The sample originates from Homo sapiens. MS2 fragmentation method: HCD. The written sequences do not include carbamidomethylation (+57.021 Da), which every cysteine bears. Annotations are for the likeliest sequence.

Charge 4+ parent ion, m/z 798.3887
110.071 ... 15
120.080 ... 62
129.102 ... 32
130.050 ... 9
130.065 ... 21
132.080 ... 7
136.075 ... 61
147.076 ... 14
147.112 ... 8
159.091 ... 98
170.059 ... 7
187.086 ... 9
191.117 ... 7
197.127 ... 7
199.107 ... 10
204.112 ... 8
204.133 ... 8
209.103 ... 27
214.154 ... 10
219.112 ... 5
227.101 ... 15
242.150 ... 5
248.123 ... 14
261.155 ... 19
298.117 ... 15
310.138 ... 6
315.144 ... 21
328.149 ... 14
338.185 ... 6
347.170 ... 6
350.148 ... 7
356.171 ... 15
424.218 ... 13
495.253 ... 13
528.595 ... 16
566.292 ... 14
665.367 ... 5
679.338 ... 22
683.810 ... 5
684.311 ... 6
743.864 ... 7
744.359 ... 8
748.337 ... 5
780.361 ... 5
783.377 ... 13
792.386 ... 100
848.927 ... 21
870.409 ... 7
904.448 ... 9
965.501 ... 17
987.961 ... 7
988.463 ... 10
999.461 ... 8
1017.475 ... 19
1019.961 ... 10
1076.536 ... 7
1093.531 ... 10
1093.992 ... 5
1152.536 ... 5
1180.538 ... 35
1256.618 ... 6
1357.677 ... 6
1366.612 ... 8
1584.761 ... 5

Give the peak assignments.
  147.112 y1
  204.133 y2
  261.155 y3
  424.218 y4
  495.253 y5
  566.292 y6
  665.367 y7
  965.501 y10
  1256.618 y12
  1357.677 y13
  679.338 y13^2
  743.864 y14^2
  792.386 y15^2
  528.595 y15^3
  848.927 y16^2
  219.112 b2
  347.170 b3
  783.377 b7
  870.409 b8
  1017.475 b9
  1180.538 b10
  1366.612 b11
  683.810 b11^2
  129.102 y1-H2O
  1076.536 y11-NH3
  904.448 y17-NH3^2
  1152.536 y20-NH3^2
  999.461 b9-H2O
  191.117 a2
  199.107 int. PE-CO
  214.154 int. QL-CO
  227.101 int. PE
  242.150 int. QL
  310.138 int. PET-H2O
  315.144 int. WQ
  328.149 int. PET
  350.148 int. YW
  110.071 Imm-H
  120.080 Imm-F
  136.075 Imm-Y
  159.091 Imm-W
  684.311 b11^2 13C
  744.359 y14^2 13C

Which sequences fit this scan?
FAQLGHESFYWQLPETYQGDKVAAYGGK, firm, 99%

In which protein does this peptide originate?
Basement membrane-specific heparan sulfate proteoglycan core protein (HSPG2, P98160), residues 1387 to 1414.

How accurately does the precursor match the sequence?
The expected m/z is 798.3872, making the error +1.9 ppm.